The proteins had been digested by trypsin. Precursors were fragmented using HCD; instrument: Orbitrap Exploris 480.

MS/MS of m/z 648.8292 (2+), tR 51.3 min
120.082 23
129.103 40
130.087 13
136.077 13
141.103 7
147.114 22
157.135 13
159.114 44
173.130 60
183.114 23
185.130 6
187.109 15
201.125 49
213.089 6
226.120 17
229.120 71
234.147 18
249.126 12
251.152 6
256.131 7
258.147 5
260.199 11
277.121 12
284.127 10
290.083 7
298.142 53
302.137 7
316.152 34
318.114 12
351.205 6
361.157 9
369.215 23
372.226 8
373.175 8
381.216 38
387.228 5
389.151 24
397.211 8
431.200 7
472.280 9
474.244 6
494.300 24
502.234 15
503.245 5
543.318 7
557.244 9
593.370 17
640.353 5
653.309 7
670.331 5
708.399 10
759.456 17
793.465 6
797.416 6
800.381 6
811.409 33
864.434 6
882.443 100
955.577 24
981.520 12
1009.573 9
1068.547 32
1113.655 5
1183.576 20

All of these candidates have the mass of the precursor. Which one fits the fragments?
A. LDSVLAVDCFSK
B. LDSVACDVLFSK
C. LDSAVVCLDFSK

Option B, LDSVACDVLFSK. Counting the matched b and y ions gives 9 for A, 13 for B and 9 for C.

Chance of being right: 0.99
Ion assignments: y8 882.443; b2 229.120; b3-18 298.142; a2 201.125; SV-28 internal 159.114; y1-18 129.103; y3 381.216; b3 316.152; y7 811.409; y10 1068.547; y4 494.300; VACD internal 389.151; immonium F 120.082; y1 147.114; y11 1183.576; y2 234.147; y5 593.370; SV internal 187.109; y1-17 130.087; CDV internal 318.114; y9 981.520; DSV-18 internal 284.127; y6 708.399; SVAC internal 361.157; b4-18 397.211; DSVA internal 373.175; ACD internal 290.083; CDVL internal 431.200; DSV internal 302.137; y8-18 864.434; SVA internal 258.147